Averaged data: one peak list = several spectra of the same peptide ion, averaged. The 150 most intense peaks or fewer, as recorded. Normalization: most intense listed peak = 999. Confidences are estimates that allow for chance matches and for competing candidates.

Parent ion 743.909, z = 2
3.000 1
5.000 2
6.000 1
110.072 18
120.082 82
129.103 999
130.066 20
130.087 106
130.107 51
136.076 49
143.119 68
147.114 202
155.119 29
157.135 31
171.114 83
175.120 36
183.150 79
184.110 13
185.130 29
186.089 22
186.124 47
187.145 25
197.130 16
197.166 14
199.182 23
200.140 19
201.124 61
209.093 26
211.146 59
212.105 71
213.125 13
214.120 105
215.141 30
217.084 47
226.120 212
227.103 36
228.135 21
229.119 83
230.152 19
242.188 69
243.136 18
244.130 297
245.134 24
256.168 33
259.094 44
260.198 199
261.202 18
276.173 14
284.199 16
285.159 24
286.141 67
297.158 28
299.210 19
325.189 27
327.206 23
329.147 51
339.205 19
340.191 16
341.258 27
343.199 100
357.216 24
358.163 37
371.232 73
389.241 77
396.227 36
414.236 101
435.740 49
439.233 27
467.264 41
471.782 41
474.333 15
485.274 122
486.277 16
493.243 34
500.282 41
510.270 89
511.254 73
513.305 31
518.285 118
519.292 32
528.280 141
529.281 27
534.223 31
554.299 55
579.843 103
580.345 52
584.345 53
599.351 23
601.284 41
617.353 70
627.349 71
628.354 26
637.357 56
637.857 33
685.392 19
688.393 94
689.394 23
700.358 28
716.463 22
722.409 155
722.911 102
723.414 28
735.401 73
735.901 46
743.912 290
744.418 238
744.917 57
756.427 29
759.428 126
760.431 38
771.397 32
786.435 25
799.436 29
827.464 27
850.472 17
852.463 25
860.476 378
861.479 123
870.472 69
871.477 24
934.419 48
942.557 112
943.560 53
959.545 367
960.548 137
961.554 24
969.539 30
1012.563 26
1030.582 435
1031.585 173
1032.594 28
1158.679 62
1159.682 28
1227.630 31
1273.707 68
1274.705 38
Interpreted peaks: 147.114: y1+; 260.198: y2+; 389.241: y3+; 518.285: y4+; 617.353: y5+; 688.393: y6+; 759.428: y7+; 860.476: y8+; 959.545: y9+; 1030.582: y10+; 1158.679: y11+; 579.843: y11++; 1273.707: y12+; 637.357: y12++; 214.120: b2+; 329.147: b3+; 528.280: b5+; 627.349: b6+; 799.436: b8+; 870.472: b9+; 435.740: b9++; 969.539: b10+; 485.274: b10++; 1227.630: b12+; 129.103: y1-H2O+; 130.087: y1-NH3+; 242.188: y2-H2O+; 371.232: y3-H2O+; 500.282: y4-H2O+; 1012.563: y10-H2O+; 685.392: y13-NH3++; 439.233: b4-H2O+; 510.270: b5-H2O+; 511.254: b5-NH3+; 852.463: b9-H2O+; 186.124: a2+; 599.351: a6+; 735.401: parent-NH3++; 743.912: parent++; 143.119: internal AV-CO; 171.114: internal AV; 200.140: internal KA; 201.124: internal VT; 215.141: internal EL-CO; 229.119: internal ID; 243.136: internal EL; 244.130: internal DK; 259.094: internal EE; 299.210: internal KAV; 343.199: internal AVTA; 357.216: internal IDK; 358.163: internal VEE; 414.236: internal DKAV; 130.107: y1-H2O+ 13C; 245.134: internal DK 13C; 261.202: y2+ 13C; 519.292: y4+ 13C; 529.281: b5+ 13C; 580.345: y11++ 13C; 628.354: b6+ 13C; 637.857: y12++ 13C; 689.394: y6+ 13C; 735.901: parent-NH3++ 13C; 744.418: parent++ 13C; 744.917: parent++ 13C2; 760.431: y7+ 13C; 861.479: y8+ 13C; 871.477: b9+ 13C; 960.548: y9+ 13C; 961.554: y9+ 13C2; 1031.585: y10+ 13C; 1032.594: y10+ 13C2; 1159.682: y11+ 13C; 1274.705: y12+ 13C
Candidate: [Carbamyl]-GIDKAVTAAVEELK
Match probability: 0.99
Mods: carbamylation on the N-terminus
Formula: C64H111N17O23
Intensity explained: 75%
Cleavages seen: 12 of 13
Protein match: Chaperonin GroEL (groEL, P0A6F5)
Protein positions: 119-132
Residues the ladder does not order: G1-I2

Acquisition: Organism of origin: Escherichia coli. The technique used to fragment the peptides was HCD.